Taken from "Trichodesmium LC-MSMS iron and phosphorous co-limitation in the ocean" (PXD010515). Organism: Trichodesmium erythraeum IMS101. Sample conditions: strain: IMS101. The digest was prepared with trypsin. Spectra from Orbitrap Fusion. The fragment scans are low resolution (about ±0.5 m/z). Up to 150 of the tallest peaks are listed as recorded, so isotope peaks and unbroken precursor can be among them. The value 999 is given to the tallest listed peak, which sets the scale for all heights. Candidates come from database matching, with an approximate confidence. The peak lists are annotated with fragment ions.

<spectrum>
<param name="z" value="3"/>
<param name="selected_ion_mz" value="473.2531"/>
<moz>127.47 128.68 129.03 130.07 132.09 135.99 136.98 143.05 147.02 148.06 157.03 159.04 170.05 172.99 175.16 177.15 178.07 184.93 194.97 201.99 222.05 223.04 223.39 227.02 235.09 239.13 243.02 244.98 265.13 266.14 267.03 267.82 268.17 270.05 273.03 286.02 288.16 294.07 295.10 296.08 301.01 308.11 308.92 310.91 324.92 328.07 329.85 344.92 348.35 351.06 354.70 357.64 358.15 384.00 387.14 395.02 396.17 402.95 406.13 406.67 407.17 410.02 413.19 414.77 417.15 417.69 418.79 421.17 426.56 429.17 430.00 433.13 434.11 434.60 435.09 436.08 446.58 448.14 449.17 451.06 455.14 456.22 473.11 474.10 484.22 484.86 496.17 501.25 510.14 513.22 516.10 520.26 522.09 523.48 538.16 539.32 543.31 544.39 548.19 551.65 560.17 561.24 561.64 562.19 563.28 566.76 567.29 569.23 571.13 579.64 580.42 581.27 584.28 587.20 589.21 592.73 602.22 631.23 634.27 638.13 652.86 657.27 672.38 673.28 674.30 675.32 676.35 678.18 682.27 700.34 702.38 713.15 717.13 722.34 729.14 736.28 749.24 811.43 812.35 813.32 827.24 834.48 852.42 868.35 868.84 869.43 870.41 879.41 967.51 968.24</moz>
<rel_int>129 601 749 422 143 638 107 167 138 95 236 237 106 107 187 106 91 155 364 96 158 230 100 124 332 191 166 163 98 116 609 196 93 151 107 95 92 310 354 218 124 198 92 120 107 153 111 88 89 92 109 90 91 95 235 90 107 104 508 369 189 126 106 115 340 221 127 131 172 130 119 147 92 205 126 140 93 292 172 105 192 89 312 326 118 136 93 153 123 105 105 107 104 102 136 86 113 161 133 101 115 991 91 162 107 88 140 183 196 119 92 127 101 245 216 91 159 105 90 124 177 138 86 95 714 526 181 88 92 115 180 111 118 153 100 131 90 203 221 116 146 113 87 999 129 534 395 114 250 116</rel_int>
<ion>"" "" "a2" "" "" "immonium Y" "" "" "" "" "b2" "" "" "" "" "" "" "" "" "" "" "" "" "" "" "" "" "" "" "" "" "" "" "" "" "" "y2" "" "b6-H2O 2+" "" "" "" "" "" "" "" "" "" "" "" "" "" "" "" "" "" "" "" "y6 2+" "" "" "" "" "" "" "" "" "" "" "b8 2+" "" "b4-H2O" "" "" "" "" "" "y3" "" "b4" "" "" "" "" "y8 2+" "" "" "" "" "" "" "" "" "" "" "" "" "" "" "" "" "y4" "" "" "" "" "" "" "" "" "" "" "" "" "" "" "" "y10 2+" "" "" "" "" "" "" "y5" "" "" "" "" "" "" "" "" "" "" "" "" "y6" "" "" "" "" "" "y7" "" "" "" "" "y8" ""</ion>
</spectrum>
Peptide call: GVMYVGHLLC[Carbamidomethyl]LR (prob. 99%)
PTMs: carbamidomethylation on C10 | Precursor mass error: +0.3 ppm | Cleavages seen: 8 of 11 | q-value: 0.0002 | Observed mass: 1416.737 Da | Residues whose order the peaks leave open: G1-V2, M3-Y4, L11-R12